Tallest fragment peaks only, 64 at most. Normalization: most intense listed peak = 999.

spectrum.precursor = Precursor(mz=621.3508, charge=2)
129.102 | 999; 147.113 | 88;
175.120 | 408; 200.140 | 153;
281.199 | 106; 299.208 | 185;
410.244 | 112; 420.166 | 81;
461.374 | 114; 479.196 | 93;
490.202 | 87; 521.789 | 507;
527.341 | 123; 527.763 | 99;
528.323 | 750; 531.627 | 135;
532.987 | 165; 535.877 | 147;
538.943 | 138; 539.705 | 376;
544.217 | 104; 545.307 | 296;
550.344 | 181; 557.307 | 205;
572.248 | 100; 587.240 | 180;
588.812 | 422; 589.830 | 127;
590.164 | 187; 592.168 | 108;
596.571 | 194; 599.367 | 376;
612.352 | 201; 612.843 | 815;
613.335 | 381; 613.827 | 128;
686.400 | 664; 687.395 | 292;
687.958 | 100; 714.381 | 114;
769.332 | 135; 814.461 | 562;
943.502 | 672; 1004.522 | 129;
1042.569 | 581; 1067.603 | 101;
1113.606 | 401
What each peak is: y1 +R = 175.120, y4 +PQK = 528.323, y5 +A = 599.367, y6 +S = 686.400, y7 +Q = 814.461, y8 +E = 943.502, y9 +V = 1042.569, y9 2+ = 521.789, y10 +A = 1113.606, y10 2+ = 557.307, b2 +KA = 200.140, b3 +V = 299.208, b7 = 714.381, b3-H2O = 281.199, b4-H2O = 410.244, precursor-H2O 2+ = 612.352, precursor-NH3 2+ = 612.843
Call: KAVEQSAPQKR, 99%
Molecular formula: C52H92N18O17; Precursor error: -1.4 ppm; Matched intensity: 54%; Cleavages seen: 8 of 10; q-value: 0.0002; Neutral mass: 1240.687 Da

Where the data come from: Protease for the digest: trypsin.